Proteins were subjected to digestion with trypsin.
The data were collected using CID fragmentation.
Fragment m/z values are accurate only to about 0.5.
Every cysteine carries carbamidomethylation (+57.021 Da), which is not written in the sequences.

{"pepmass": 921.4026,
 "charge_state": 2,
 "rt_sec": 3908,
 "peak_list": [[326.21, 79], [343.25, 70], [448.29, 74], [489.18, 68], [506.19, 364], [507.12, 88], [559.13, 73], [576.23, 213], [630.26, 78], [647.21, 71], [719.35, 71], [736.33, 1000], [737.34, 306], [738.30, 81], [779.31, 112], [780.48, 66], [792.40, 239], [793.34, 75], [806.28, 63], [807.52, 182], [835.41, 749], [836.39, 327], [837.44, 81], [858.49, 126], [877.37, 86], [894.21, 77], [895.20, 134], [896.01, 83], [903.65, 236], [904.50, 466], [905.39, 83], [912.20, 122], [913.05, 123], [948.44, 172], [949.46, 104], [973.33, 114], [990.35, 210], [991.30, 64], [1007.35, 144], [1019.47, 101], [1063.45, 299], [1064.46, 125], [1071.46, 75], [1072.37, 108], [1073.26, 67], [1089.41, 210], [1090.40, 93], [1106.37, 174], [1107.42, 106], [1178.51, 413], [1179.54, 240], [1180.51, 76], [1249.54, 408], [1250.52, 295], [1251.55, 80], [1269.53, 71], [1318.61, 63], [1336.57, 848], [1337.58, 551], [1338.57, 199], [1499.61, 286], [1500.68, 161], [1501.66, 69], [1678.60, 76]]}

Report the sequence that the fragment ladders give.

Precursor record: m/z 921.4026 | charge 2+ | neutral mass 1840.791 Da.

Starting from water plus a proton (19.018), the y series reads from the C-terminus:
y(n) 448.29: +429.27 = a gap, not read here
y(n) 576.23: +127.94 = K/Q
y(n) 736.33: +160.10 = C(+57.02)
y(n) 835.41: +99.08 = V
y(n) 948.44: +113.03 = L/I
y(n) 1063.45: +115.01 = D
y(n) 1178.51: +115.06 = D
y(n) 1249.54: +71.03 = A
y(n) 1336.57: +87.03 = S
y(n) 1499.61: +163.04 = Y
From the last y ion up to MH+: 342.19 = a gap that fits R + W (order open)

For the b series, read from the N-terminus and start from a proton (1.007):
b(n) 343.25: +342.24 = a gap that fits R + W (order open)
b(n) 506.19: +162.94 = Y
b(n) 779.31: +273.12 = a gap that fits C(+57.02) + L/I, or S + W (order open)
b(n) 894.21: +114.90 = D
b(n) 1007.35: +113.14 = L/I
b(n) 1106.37: +99.02 = V

What the steps support is <gap 342.24>YSADDLVC(K/Q)<gap 429.27>; they leave the rest open. Any L could be I.

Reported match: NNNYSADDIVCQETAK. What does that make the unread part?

342.24 Da is NNN, whose residues add up to 342.129.
429.27 Da is ETAK, whose residues add up to 429.222.
The peptide's calculated mass is 1840.790 Da.

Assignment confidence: 99%
Interpreted peaks: 736.33: y6, 1336.57: y12, 835.41: y7, 1337.58: y12 iso1, 1178.51: y10, 1249.54: y11, 506.19: b4, 836.39: y7 iso1, 737.34: y6 iso1, 1063.45: y9, 1250.52: y11 iso1, 1499.61: y13, 1179.54: y10 iso1, 576.23: y5, 1089.41: b10-NH3, 990.35: b9-NH3, 807.52: y14²⁺, 1106.37: b10, 948.44: y8, 1500.68: y13 iso1, 1007.35: b9, 1064.46: y9 iso1, 912.20: precursor-H2O²⁺, 779.31: b7, 1107.42: b10 iso1, 949.46: y8 iso1, 1090.40: b10-NH3 iso1, 507.12: b4 iso1, 326.21: b3-NH3, 894.21: b8, 1678.60: b15-NH3, 448.29: y4, 559.13: y5-NH3, 647.21: b6-NH3, 719.35: y6-NH3, 343.25: b3, 489.18: b4-NH3, 780.48: b7 iso1, 991.30: b9-NH3 iso1, 1318.61: y12-H2O